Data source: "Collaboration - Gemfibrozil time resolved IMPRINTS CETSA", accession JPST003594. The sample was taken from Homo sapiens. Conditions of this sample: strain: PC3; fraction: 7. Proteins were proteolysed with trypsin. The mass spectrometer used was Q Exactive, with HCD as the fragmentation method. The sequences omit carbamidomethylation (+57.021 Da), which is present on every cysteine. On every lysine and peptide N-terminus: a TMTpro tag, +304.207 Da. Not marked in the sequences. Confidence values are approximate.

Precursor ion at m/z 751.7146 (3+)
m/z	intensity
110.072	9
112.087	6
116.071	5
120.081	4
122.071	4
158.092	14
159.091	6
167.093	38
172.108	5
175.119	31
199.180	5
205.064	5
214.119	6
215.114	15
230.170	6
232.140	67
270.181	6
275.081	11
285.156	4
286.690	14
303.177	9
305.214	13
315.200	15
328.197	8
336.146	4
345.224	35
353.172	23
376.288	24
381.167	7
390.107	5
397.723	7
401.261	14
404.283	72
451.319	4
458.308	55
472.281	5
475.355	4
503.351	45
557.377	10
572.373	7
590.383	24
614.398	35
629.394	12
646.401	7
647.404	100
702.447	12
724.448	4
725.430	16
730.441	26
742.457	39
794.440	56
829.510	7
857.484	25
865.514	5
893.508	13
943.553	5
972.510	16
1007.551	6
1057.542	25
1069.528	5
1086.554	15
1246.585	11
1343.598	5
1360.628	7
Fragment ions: y1 +R at 175.119, y2 +G at 232.140, y3 +L at 345.224, y4 +L at 458.308, y5 +V at 557.377, y6 +G at 614.398, y7 +Q at 742.457, y8 +D at 857.484, y9 +D at 972.510, y10 +N at 1086.554, y11 +C at 1246.585, y12 +N at 1360.628, b1 +V at 404.283, b2 +V at 503.351, b3 +S at 590.383, b4 +G at 647.404, b5 +M[+15.9949] at 794.440, b6 +V at 893.508, b7 +N at 1007.551, y1-NH3 at 158.092, y2-NH3 at 215.114, y3-NH3 at 328.197, y7-NH3 at 725.430, y10-NH3 at 1069.528, y12-NH3 at 1343.598, b3-H2O at 572.373, b4-H2O at 629.394, b5-CH4SO at 730.441, b6-CH4SO at 829.510, b7-CH4SO at 943.553, a1 at 376.288, a2 at 475.355, a6 at 865.514, GM[+15.9949] internal at 205.064, VN internal at 214.119, GVL internal at 270.181, NC internal at 275.081, QGV internal at 285.156, CND internal at 390.107, imm. R-NH3 at 112.087, tag ion at 305.214
Peptide: VVSGM[+15.9949]VNCNDDQGVLLGR (confidence 99%)
PTMs: oxidation on M5
Chemical formula: C86[13C]7H158N26[15N]2O32S2
Mass error: +0.3 ppm
Intensity explained: 79%
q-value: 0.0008
Protein match: Protein-glutamine gamma-glutamyltransferase 2 (TGM2, P21980)
Position in protein: 223-240
Order not shown by the fragments: none